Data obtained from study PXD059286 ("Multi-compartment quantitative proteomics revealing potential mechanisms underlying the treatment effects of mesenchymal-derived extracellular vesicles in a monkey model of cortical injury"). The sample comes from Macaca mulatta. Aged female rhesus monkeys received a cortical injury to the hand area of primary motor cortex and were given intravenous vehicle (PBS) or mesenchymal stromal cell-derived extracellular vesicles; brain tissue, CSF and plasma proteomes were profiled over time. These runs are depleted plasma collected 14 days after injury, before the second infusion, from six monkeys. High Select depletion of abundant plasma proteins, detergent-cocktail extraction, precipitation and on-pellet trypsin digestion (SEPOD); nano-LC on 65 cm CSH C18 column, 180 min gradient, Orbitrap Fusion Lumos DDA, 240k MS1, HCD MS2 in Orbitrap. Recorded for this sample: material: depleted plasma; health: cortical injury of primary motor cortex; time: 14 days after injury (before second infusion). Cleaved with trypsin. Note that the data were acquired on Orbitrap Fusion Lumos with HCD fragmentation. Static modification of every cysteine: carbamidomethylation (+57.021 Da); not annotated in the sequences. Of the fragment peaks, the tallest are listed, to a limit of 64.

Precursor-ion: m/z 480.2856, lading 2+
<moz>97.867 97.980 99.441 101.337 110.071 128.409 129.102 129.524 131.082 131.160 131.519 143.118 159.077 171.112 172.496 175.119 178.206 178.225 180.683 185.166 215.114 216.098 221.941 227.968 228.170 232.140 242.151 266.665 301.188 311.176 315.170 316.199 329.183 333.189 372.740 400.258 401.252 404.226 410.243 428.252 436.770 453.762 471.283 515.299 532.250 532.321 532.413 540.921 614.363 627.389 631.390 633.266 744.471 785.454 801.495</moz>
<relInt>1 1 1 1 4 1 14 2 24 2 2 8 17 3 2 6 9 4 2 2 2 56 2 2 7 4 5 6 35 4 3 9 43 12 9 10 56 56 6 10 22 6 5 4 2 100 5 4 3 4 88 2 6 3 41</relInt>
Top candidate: SAGLVKATGR - 0.99
PTMs: none; Chemical formula: C40H74N14O13; Bonds covered: 9 of 9
Fragment matches: a2 131.082 | internal GL-CO 143.118 | b2 159.077 | internal GL 171.112 | y1 175.119 | y2-NH3 215.114 | b3 216.098 | internal VK 228.170 | y2 232.140 | internal AGL 242.151 | y5(2+) 266.665 | a4 301.188 | b4-H2O 311.176 | y6(2+) 316.199 | b4 329.183 | y3 333.189 | y7(2+) 372.740 | a5 400.258 | y8(2+) 401.252 | y4 404.226 | b5-H2O 410.243 | b5 428.252 | y9(2+) 436.770 | p-H2O(2+) 471.283 | y5-NH3 515.299 | y5 532.321 | y6-NH3 614.363 | b7 627.389 | y6 631.390 | y7 744.471 | b9 785.454 | y8 801.495